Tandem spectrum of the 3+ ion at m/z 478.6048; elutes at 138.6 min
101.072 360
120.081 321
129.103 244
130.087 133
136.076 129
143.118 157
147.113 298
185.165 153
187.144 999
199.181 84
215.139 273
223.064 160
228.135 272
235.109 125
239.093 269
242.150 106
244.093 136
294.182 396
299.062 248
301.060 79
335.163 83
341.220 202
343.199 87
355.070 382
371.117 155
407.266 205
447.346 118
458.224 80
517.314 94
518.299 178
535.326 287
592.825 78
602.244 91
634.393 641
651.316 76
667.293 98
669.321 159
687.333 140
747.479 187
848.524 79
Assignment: TLQDQTLVQIFK
Assignment confidence: 0.99
Chemical formula: C65H108N16O20
Monoisotopic mass: 1432.7926 Da
Precursor mass error: -0.0 ppm
Intensity explained: 70%
Bond coverage: 10 of 11
Taxon: Homo sapiens
Observed mass: 1432.793 Da
Annotated peaks: 147.113 y1, 294.182 y2, 407.266 y3, 535.326 y4, 634.393 y5, 747.479 y6, 848.524 y7, 215.139 b2, 343.199 b3, 458.224 b4, 687.333 b6, 129.103 y1-H2O, 130.087 y1-NH3, 517.314 y4-H2O, 518.299 y4-NH3, 669.321 b6-H2O, 187.144 a2, 228.135 int(VQ), 242.150 int(LQ), 244.093 int(QD), 341.220 int(LVQ), 101.072 Imm-Q, 120.081 Imm-F

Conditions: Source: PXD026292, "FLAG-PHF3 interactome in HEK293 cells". Sampled organism(s): Homo sapiens. Sample conditions: strain: HEK293T; material: cells (anti-FLAG immunoprecipitate); time: 48 h after transfection. The protease here was trypsin. Measured on Q Exactive (HCD).